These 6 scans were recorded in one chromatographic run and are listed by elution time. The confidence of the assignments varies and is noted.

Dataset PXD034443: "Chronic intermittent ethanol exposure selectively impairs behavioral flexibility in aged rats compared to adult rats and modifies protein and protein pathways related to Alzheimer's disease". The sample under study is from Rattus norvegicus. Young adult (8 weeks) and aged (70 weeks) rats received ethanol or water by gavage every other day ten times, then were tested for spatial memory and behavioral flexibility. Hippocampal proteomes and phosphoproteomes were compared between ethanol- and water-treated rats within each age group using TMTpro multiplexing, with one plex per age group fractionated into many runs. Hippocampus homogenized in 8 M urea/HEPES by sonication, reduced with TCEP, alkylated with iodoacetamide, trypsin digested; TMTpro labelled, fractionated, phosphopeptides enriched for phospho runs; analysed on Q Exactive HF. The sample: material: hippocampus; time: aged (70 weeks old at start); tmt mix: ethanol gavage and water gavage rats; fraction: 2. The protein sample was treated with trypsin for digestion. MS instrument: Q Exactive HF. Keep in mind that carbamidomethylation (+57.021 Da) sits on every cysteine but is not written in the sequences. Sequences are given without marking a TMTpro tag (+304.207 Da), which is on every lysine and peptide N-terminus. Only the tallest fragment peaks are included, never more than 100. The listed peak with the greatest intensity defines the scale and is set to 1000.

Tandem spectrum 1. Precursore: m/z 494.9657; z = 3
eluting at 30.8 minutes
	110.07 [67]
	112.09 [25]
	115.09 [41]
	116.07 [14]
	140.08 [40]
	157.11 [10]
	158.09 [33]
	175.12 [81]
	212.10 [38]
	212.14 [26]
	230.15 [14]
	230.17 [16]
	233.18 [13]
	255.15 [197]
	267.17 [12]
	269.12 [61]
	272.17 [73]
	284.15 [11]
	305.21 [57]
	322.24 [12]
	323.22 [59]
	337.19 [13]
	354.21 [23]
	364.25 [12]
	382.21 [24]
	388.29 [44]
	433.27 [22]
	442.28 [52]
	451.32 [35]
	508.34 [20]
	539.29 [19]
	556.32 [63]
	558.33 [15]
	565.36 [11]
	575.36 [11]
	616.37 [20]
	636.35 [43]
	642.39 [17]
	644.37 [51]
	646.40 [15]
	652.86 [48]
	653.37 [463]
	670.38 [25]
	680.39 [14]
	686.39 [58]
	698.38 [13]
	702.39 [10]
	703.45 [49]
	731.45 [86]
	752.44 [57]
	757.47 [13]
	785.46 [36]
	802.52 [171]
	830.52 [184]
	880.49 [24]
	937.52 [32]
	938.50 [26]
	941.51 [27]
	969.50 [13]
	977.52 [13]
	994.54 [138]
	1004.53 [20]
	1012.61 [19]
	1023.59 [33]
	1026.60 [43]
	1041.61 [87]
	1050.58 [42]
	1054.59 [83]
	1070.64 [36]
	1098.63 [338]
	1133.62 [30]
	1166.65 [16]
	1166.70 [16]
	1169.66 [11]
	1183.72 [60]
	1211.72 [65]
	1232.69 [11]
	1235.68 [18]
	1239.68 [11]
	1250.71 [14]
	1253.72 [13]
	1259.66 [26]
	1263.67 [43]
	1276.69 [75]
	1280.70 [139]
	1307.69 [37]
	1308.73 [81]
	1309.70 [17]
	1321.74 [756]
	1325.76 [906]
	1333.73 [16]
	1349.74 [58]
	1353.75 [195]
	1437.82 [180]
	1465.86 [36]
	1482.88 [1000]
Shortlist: {"AATRHSLGLPR": "toss-up"}
Precursor neutral mass: 1481.875 Da
Explained peaks:
ion	m/z
immonium H	110.07
immonium R-NH3	112.09
y1-H2O	157.11
y1-NH3	158.09
y1	175.12
y2-NH3	255.15
y2	272.17
whole tag	305.21
y4	442.28
y6	642.39
b7	1041.61
a8	1070.64
b8	1098.63
a9	1183.72
b9	1211.72
prec	1482.88

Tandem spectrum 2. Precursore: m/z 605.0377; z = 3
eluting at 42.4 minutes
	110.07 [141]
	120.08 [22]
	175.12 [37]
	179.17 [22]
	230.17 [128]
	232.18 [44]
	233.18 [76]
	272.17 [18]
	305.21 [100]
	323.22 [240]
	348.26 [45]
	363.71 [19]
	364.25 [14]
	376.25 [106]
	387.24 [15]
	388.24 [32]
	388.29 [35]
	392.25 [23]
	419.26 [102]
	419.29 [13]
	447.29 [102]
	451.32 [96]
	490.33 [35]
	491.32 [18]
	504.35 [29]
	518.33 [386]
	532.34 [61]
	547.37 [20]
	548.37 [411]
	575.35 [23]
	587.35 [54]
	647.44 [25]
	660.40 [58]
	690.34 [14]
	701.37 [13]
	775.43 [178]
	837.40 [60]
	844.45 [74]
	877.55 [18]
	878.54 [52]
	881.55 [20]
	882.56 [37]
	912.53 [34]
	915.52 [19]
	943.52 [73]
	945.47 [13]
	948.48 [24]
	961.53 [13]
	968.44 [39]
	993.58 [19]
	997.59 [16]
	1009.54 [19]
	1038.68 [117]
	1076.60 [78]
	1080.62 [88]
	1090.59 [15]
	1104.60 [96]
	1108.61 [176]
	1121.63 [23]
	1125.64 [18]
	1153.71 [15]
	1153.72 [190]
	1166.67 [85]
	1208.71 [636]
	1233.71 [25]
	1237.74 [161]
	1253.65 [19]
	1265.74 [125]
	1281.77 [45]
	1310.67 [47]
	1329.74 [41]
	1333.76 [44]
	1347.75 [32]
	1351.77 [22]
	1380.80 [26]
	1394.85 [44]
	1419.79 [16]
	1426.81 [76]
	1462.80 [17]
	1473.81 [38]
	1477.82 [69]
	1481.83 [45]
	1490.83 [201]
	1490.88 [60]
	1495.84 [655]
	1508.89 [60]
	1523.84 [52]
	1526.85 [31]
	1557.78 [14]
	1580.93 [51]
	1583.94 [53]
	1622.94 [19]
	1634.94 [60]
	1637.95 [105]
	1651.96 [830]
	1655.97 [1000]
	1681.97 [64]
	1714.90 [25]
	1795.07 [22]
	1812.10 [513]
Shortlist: not identified
Precursor neutral mass: 1812.091 Da

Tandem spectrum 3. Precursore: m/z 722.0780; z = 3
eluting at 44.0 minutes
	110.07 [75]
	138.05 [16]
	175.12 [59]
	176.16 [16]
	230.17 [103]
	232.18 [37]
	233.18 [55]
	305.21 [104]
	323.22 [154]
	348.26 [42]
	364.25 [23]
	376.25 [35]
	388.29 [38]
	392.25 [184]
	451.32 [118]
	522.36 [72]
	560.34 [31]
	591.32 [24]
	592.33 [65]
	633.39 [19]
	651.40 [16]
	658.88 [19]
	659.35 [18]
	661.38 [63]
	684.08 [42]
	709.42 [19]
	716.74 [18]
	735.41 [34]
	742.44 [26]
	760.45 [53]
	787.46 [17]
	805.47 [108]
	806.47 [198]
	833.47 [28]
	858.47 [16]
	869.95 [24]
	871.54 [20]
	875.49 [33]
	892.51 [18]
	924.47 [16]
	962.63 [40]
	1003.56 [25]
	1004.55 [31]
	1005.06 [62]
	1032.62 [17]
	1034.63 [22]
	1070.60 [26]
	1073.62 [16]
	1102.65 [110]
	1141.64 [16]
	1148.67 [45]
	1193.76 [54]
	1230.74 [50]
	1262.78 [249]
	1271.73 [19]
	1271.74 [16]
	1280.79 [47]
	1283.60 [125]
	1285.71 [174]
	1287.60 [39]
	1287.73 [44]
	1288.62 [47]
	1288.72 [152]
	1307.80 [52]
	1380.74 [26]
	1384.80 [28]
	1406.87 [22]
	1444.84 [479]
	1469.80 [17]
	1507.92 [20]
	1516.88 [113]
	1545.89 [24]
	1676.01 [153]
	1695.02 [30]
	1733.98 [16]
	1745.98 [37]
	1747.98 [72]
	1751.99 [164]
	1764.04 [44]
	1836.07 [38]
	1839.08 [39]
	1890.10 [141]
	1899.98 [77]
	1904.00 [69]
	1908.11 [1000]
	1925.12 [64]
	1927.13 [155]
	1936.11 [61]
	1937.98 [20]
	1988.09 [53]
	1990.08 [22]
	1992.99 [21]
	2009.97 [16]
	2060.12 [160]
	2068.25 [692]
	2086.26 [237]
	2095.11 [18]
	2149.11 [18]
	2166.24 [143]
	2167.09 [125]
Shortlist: not identified
Precursor neutral mass: 2163.212 Da

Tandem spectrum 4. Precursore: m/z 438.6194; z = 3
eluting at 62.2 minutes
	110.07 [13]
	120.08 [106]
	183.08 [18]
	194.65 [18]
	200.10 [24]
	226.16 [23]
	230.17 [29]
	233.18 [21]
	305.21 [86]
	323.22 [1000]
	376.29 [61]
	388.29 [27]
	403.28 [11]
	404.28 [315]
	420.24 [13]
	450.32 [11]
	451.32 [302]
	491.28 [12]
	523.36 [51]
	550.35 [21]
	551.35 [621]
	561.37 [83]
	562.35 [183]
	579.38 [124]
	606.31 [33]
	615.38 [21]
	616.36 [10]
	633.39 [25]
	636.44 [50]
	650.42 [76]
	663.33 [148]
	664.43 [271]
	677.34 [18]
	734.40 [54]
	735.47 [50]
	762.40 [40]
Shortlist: no reliable match
Precursor neutral mass: 1312.836 Da

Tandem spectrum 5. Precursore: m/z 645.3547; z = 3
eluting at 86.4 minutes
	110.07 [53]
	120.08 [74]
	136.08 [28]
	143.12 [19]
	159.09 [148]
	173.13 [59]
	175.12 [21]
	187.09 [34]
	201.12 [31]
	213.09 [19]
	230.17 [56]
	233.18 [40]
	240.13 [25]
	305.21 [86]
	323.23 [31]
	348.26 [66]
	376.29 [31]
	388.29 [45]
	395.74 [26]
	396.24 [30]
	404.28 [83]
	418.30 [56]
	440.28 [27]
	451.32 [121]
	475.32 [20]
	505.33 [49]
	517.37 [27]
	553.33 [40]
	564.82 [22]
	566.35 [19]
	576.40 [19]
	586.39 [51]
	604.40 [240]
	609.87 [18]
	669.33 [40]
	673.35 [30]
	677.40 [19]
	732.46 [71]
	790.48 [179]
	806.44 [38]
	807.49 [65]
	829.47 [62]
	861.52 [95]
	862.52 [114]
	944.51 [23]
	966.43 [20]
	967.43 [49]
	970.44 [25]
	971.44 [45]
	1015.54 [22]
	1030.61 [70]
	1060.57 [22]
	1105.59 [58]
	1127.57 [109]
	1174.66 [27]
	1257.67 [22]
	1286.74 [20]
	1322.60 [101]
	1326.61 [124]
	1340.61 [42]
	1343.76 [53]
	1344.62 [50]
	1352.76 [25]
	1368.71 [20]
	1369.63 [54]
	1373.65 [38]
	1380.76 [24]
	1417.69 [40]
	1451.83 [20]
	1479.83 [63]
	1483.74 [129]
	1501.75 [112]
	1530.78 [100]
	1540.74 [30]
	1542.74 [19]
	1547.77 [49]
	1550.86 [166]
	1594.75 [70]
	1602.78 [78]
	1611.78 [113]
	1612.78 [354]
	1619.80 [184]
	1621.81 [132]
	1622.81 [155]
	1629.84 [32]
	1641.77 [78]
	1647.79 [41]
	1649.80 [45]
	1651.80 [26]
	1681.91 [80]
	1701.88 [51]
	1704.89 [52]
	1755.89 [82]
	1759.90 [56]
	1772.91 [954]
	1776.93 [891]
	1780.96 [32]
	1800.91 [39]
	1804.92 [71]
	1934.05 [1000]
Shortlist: not identified
Precursor neutral mass: 1933.042 Da

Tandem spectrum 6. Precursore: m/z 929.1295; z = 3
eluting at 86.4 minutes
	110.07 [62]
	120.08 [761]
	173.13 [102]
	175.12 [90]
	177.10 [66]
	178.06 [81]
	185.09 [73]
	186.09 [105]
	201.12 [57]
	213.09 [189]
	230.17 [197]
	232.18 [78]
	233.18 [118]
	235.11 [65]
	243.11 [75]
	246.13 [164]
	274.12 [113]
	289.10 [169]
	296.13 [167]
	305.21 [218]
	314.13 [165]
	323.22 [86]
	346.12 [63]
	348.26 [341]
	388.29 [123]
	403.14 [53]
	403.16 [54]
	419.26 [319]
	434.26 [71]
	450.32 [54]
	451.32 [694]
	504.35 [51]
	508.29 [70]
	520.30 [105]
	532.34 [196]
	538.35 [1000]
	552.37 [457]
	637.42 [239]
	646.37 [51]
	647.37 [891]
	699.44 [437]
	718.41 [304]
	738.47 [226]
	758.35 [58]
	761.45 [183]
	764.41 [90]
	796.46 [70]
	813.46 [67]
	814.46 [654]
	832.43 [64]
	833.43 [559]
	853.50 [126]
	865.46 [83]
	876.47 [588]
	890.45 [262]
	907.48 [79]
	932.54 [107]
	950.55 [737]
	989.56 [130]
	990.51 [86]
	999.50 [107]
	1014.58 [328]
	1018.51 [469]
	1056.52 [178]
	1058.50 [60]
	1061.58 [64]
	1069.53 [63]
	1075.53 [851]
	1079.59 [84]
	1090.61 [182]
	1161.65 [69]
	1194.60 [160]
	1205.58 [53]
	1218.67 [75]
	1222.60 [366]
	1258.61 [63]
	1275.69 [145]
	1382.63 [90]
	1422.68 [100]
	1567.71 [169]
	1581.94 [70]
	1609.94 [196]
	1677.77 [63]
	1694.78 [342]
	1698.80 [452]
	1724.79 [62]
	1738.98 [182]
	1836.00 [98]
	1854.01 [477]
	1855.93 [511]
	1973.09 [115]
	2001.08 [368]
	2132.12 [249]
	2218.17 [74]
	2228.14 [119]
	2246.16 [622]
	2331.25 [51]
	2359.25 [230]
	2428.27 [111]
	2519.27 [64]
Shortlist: {"NIDADGQGFCQGGFSIDFTK": "near certain"}
Calculated monoisotopic mass: 2784.3674 Da
Share of listed intensity explained: 42%
Precursor neutral mass: 2784.367 Da
Explained peaks:
ion	m/z
immonium F	120.08
int. GQG	243.11
whole tag	305.21
int. CQG	346.12
int. CQGG	403.14
b1	419.26
y1	451.32
a2	504.35
b2	532.34
y2	552.37
b3	647.37
y3	699.44
b4	718.41
y4-H2O	796.46
y4	814.46
b5	833.43
b6	890.45
y6	1014.58
b7	1018.51
b8-NH3	1058.50
b8	1075.53
y7	1161.65
a9	1194.60
b9-NH3	1205.58
y8	1218.67
b9	1222.60
y9	1275.69
b10	1382.63
b12	1567.71